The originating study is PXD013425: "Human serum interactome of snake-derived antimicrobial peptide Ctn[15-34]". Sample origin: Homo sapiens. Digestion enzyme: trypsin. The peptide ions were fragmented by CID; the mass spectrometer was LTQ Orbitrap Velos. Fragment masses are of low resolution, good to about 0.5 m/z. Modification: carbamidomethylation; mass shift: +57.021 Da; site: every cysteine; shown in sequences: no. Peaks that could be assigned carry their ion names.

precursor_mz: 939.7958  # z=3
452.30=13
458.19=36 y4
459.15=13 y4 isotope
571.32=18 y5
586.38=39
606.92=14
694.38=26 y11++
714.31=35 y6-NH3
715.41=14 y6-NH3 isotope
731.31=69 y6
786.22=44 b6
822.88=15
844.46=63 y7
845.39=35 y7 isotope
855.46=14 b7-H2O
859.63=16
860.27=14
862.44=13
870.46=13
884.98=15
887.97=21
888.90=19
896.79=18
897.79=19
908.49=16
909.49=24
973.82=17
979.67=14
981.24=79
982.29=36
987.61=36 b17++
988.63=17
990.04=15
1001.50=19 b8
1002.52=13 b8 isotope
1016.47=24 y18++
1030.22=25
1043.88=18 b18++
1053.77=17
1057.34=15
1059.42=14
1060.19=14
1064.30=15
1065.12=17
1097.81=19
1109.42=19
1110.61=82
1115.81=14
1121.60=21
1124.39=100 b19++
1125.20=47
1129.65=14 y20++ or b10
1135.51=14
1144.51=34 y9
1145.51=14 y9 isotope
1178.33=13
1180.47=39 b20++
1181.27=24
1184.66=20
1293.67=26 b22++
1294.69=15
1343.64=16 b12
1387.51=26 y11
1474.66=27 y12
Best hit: NCRELLSQGATLSGWYHLCLPEGR - probable, 90%
Mods: only the fixed ones
Explained intensity: 48%
Bond coverage: 10 of 23
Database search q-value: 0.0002
Taxon: Homo sapiens
Order not shown by the fragments: N1-L6, S7-Q8, G9-L12, G14-W15, Y16-H17, P21-E22, G23-R24